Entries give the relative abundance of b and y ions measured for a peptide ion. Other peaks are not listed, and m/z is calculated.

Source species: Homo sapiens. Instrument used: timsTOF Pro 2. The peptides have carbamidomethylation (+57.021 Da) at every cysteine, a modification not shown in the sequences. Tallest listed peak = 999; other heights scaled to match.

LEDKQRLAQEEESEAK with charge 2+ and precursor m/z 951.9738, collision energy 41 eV
434.22 999 y(4)
563.27 562 y(5)
770.42 722 b(6)
954.54 196 b(8)
1685.80 170 b(14)

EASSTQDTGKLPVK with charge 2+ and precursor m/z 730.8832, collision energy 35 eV
456.32 926 y(4)
641.43 280 y(6)
719.28 853 b(7)
742.48 975 y(7)
857.51 999 y(8)
985.57 280 y(9)
1005.45 865 b(10)
1086.62 658 y(10)
1118.53 792 b(11)
1260.68 621 y(12)
1314.65 487 b(13)

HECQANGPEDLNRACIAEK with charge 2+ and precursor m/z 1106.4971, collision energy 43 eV
626.24 717 b(5)
740.28 793 b(6)
1074.57 98 y(9)
1138.42 999 b(10)
1251.51 879 b(11)
1472.72 521 y(13)

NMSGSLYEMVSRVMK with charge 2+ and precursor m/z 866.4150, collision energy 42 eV
246.09 860 b(2)
278.15 554 y(2)
333.12 839 b(3)
390.14 700 b(4)
477.18 554 b(5)
533.32 853 y(4)
590.26 598 b(6)
620.35 962 y(5)
719.42 591 y(6)
753.32 423 b(7)
850.46 525 y(7)
882.37 430 b(8)
979.51 510 y(8)
1013.41 401 b(9)
1112.48 999 b(10)
1142.57 912 y(9)
1255.65 277 y(10)
1342.69 423 y(11)
1355.61 328 b(12)
1399.71 160 y(12)
1454.68 408 b(13)
1486.74 438 y(13)
1585.72 343 b(14)

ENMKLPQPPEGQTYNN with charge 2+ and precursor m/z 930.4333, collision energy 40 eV
410.17 624 y(3)
503.23 577 b(4)
616.31 577 b(5)
841.42 999 b(7)
922.39 403 y(8)
1019.44 509 y(9)
1244.55 500 y(11)
1357.64 845 y(12)

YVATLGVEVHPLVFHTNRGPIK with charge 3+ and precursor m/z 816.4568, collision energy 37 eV
263.14 498 b(2)
334.18 518 b(3)
357.25 390 y(3)
414.27 394 y(4)
435.22 618 b(4)
548.31 253 b(5)
570.37 336 y(5)
689.90 564 y(12)++
704.40 435 b(7)
758.43 299 y(13)++
763.42 344 b(14)++
785.46 187 y(7)
807.96 336 y(14)++
833.44 348 b(8)
872.49 634 y(15)++
922.02 464 y(16)++
922.52 315 y(8)
932.51 249 b(9)
950.53 999 y(17)++
1007.07 663 y(18)++
1017.55 601 b(18)++
1057.60 556 y(19)++
1069.57 406 b(10)
1093.12 278 y(20)++
1142.65 278 y(21)++
1378.80 158 y(12)

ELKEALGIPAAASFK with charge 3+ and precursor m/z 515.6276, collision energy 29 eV
243.13 999 b(2)
381.21 654 y(3)
452.25 448 y(4)
500.27 727 b(4)
523.29 478 y(5)
523.31 691 y(11)++
571.31 624 b(5)
594.32 955 y(6)
651.87 779 y(13)++
684.39 323 b(6)
691.38 808 y(7)
741.41 661 b(7)
804.46 742 y(8)
854.50 588 b(8)
861.48 404 y(9)
974.57 455 y(10)

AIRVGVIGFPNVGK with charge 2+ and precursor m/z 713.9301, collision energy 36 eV
303.20 633 y(3)
417.25 646 y(4)
440.30 59 b(4)
497.32 300 b(5)
514.30 575 y(5)
596.39 542 b(6)
661.37 673 y(6)
709.47 405 b(7)
718.39 685 y(7)
766.49 529 b(8)
831.47 685 y(8)
913.56 999 b(9)
987.56 320 y(10)
1086.63 548 y(11)
1124.66 294 b(11)
1223.73 536 b(12)
1242.73 600 y(12)
1280.75 620 b(13)

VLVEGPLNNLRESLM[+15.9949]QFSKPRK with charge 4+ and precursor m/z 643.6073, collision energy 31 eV
213.16 312 b(2)
312.23 182 b(3)
400.27 344 y(3)
615.39 292 y(5)
711.39 999 b(13)++
762.46 39 y(6)
818.45 403 y(13)++
1066.08 482 y(18)++
1150.64 221 y(9)
1236.67 36 y(21)++

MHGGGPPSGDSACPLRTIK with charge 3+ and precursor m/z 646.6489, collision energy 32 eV
269.11 935 b(2)
326.13 631 b(3)
440.17 783 b(5)
523.29 639 y(9)++
727.48 567 y(6)
835.42 815 y(17)++
887.51 431 y(7)
893.36 999 b(10)

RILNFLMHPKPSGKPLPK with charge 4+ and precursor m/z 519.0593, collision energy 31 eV
244.17 359 y(2)
270.19 363 b(2)
357.25 474 y(3)
379.24 462 b(6)++
383.28 403 b(3)
412.26 340 y(8)++
454.30 403 y(4)
476.30 281 y(9)++
497.32 999 b(4)
513.29 326 b(8)++
524.83 322 y(10)++
561.82 507 b(9)++
593.36 218 y(11)++
625.86 296 b(10)++
639.42 204 y(6)
644.39 551 b(5)
658.88 377 y(12)++
715.42 714 y(13)++
717.91 303 b(12)++
726.45 455 y(7)
746.42 969 b(13)++
757.47 274 b(6)
788.96 152 y(14)++
810.46 544 b(14)++
823.50 825 y(8)
858.99 355 b(15)++
888.51 226 b(7)
915.53 326 b(16)++
951.60 211 y(9)
1025.57 396 b(8)
1048.65 370 y(10)
1250.72 148 b(10)

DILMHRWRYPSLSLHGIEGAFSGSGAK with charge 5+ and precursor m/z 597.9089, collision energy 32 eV
253.63 890 y(6)++
327.17 49 y(7)++
362.20 753 y(4)
419.22 994 y(5)
506.26 999 y(6)
610.30 666 b(5)
636.33 622 b(9)++
653.33 486 y(7)
724.36 600 y(8)
728.37 655 b(11)++
781.38 540 y(9)
784.91 584 b(12)++
809.42 720 y(17)++
828.43 693 b(13)++
884.97 644 b(14)++
910.43 786 y(10)
953.50 322 b(15)++
982.01 502 b(16)++
1017.52 246 y(20)++
1023.51 442 y(11)
1080.53 218 y(12)
1103.07 737 b(18)++
1167.10 431 b(20)++

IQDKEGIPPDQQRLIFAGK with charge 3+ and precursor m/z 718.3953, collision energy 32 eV
357.18 803 b(3)
422.24 446 y(4)
441.24 688 b(8)++
485.27 594 b(4)
530.82 628 y(9)++
535.32 682 y(5)
614.31 607 b(5)
671.34 486 b(6)
685.38 716 y(12)++
741.92 999 y(13)++
770.44 614 y(14)++
784.42 925 b(7)
834.96 526 y(15)++
866.47 722 b(15)++
899.00 587 y(16)++
940.01 702 b(16)++
956.52 567 y(17)++
975.53 668 b(17)++
1004.04 149 b(18)++
1272.71 257 y(11)